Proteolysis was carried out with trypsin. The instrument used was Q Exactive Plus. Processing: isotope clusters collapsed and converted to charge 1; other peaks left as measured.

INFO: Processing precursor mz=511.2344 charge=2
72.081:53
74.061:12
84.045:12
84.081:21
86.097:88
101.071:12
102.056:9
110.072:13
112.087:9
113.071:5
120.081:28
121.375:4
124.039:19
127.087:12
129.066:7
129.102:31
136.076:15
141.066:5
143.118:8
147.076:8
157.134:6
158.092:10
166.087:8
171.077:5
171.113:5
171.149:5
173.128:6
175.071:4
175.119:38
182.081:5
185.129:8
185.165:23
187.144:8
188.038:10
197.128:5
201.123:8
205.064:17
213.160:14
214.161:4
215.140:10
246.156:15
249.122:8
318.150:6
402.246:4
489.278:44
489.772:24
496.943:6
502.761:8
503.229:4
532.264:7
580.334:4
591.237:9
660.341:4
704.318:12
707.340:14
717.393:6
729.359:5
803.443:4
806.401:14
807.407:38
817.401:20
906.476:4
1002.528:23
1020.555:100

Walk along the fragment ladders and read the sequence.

In neutral form, the 2+ precursor at m/z 511.2344 has a mass of 1020.454 Da.

The y series is read from the C-terminus and starts from water plus a proton (19.018):
y1 175.119: +156.101 = R
y2 246.156: +71.037 = A
y 591.237: +345.081 = a stretch that the mass alone does not identify
y 704.318: +113.081 = L/I
y 817.401: +113.083 = L/I
Beyond the last y ion, up to the whole peptide (MH+): 204.06 = a gap, perhaps G + M(+15.99)

Here is the b series, read from the N-terminus and starting from a proton (1.007):
b2 205.064: +204.057 = a gap, perhaps G + M(+15.99)
b3 318.150: +113.086 = L/I

Result: <204.057>LL<345.081>AR, incomplete where a mass is shown. L is written for L/I.

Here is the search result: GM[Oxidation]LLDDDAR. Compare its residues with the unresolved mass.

204.057 Da is GM[Oxidation], whose residues add up to 204.057.
345.081 Da is DDD, whose residues add up to 345.081.
Total: 1020.455 Da calculated, 1020.454 Da from the precursor.

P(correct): 99%
Peak identities:
86.097: L/I immonium
112.087: R-NH3 immonium
141.066: b2-CH4SO
158.092: y1-NH3
175.119: y1
205.064: b2
246.156: y2
318.150: b3
591.237: y5
704.318: y6
817.401: y7